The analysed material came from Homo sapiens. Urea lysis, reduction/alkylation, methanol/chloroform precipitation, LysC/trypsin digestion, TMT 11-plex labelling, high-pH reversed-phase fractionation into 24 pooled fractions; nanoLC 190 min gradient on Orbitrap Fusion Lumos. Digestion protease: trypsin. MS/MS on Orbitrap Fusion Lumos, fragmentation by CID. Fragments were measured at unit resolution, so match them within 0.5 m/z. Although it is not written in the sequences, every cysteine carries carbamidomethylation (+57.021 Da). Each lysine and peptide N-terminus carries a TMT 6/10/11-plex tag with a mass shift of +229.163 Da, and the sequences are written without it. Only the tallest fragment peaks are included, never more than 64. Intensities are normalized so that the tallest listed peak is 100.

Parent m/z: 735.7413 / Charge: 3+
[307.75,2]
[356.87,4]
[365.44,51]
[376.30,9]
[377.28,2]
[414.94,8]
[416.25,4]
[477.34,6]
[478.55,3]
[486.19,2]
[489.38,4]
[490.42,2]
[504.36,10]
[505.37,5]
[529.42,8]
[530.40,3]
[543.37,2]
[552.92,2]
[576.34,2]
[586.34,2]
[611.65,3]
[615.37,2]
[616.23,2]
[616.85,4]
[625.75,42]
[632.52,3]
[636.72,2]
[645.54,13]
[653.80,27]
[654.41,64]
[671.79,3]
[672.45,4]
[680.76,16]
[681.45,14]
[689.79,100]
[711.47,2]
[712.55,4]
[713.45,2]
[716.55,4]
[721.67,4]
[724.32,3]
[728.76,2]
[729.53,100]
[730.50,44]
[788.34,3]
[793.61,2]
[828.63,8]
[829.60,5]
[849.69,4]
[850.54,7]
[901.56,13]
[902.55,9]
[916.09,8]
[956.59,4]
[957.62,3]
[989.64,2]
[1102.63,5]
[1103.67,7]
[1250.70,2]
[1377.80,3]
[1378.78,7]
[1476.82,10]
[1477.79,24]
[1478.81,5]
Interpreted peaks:
* 365.44 = y(4)²⁺
* 376.30 = y(1)
* 377.28 = y(1) 13C
* 414.94 = y(5)²⁺
* 416.25 = b(1)
* 504.36 = y(2)
* 505.37 = y(2) 13C
* 529.42 = b(2)
* 530.40 = b(2) 13C
* 586.34 = b(3)
* 615.37 = y(3)-NH3
* 625.75 = b(9)²⁺
* 632.52 = y(3)
* 653.80 = b(10)²⁺
* 680.76 = b(11)-H2O²⁺ or b(11)-NH3²⁺
* 689.79 = b(11)²⁺
* 711.47 = y(4)-H2O
* 712.55 = y(4)-NH3
* 713.45 = y(4)-NH3 13C
* 729.53 = y(4)
* 730.50 = y(4) 13C
* 788.34 = b(5)
* 828.63 = y(5)
* 829.60 = y(5) 13C
* 901.56 = b(6)
* 902.55 = b(6) 13C
* 956.59 = y(7)
* 1102.63 = b(8)
* 1103.67 = y(8)
* 1377.80 = b(11)
* 1476.82 = b(12)
Leading candidate: WIGSDLSNFGAVPQQK
ID confidence: very strong, 99%
Theoretical neutral mass: 2204.1995 Da
Precursor mass error: +1.1 ppm
Explained intensity: 70%
Source protein: Transcription factor E2F6 (E2F6, O75461)
Location: 126-141